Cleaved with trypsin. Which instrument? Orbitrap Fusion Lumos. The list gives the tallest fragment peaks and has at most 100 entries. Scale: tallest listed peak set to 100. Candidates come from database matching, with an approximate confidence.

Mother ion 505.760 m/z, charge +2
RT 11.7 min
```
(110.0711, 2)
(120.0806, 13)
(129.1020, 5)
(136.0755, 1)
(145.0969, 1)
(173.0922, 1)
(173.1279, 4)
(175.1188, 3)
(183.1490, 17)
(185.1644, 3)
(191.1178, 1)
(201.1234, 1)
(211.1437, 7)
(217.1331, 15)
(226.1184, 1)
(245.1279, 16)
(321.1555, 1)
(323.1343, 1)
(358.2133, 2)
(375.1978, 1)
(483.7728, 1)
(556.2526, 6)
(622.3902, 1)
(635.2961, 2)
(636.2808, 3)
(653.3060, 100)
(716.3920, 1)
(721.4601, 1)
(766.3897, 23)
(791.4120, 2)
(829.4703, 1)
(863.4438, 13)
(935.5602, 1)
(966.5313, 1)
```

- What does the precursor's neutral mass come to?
  Subtract 1.00728 from the m/z and multiply the result by 2: 1009.505 Da.

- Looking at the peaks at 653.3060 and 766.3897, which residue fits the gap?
  Between the peaks lies a gap of 113.0837, matching leucine or isoleucine (L/I), for which the residue mass is 113.0841.

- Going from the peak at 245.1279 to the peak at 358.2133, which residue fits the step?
  Peak-to-peak difference 113.0854; matches leucine or isoleucine (L/I), residue mass 113.0841.

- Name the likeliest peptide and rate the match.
  FPLPSMYR (prob. 0.99)

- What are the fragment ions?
    120.0806 immonium F
  136.0755 immonium Y
  175.1188 y1+
  183.1490 int. PL-CO
  211.1437 int. PL
  217.1331 a2+
  245.1279 b2+
  321.1555 y2-NH3+
  358.2133 b3+
  556.2526 y4+
  635.2961 y5-H2O+
  636.2808 y5-NH3+
  653.3060 y5+
  766.3897 y6+
  863.4438 y7+

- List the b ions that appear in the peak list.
  b2 and b3.

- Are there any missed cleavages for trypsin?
  Zero.

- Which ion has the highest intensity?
  m/z 653.3060 is labelled y5+, which refers to the last 5 residues (PSMYR), charge 1+.